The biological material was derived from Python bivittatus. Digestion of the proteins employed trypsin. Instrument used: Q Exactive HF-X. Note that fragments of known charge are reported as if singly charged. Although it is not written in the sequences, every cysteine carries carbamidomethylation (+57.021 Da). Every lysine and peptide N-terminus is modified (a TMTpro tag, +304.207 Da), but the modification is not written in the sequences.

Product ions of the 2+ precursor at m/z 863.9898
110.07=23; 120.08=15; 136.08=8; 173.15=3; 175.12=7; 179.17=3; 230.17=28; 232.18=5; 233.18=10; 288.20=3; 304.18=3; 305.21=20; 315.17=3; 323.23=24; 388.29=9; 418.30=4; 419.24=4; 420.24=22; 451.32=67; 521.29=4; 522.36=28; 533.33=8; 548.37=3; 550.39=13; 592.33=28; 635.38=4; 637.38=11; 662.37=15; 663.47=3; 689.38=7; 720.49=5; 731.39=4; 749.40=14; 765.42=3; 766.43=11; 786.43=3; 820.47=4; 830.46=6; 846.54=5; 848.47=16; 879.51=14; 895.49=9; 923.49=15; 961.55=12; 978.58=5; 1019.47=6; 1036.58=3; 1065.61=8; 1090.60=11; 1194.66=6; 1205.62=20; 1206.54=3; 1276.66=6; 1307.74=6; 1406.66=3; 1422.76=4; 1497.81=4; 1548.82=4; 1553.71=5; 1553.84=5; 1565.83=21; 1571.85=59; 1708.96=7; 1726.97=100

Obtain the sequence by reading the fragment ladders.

Since the precursor at m/z 863.9898 has charge 2+, its neutral mass is 1725.965 Da.

In the y series, reading runs from the C-terminus and begins at water plus a proton (19.018):
y1 451.32: +432.30 = K(+304.21)
y2 522.36: +71.04 = A
y3 637.38: +115.02 = D
y4 766.43: +129.05 = E
y5 879.51: +113.08 = L/I
y6 978.58: +99.07 = V
y7 1065.61: +87.03 = S
y8 1194.66: +129.05 = E
y9 1307.74: +113.08 = L/I
Spacing between the final y ion and MH+: 419.23 = D with the terminal +304.21

Reading from the N-terminal end, the b series starts at a proton (1.007):
b1 420.24: +419.23 = D with the terminal +304.21
b2 533.33: +113.09 = L/I
b3 662.37: +129.04 = E
b4 749.40: +87.03 = S
b5 848.47: +99.07 = V
b6 961.55: +113.08 = L/I
b7 1090.60: +129.05 = E
b8 1205.62: +115.02 = D
b9 1276.66: +71.04 = A
Final b -> MH+ less water: 432.30 = K(+304.21)

The matched peptide reads DIESVLEDAK and has a calculated mass of 1725.965 Da. The steps do not tell L from I, so the letters chosen there are not shown by the ladders.

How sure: 0.99
Identified fragments:
y1: 451.32
y2: 522.36
y3: 637.38
y4: 766.43
y5: 879.51
y6: 978.58
y7: 1065.61
y8: 1194.66
y9: 1307.74
b1: 420.24
b2: 533.33
b3: 662.37
b4: 749.40
b5: 848.47
b6: 961.55
b7: 1090.60
b8: 1205.62
b9: 1276.66
b4-H2O: 731.39
b5-H2O: 830.46
a5: 820.47
precursor: 1726.97
tag ion: 305.21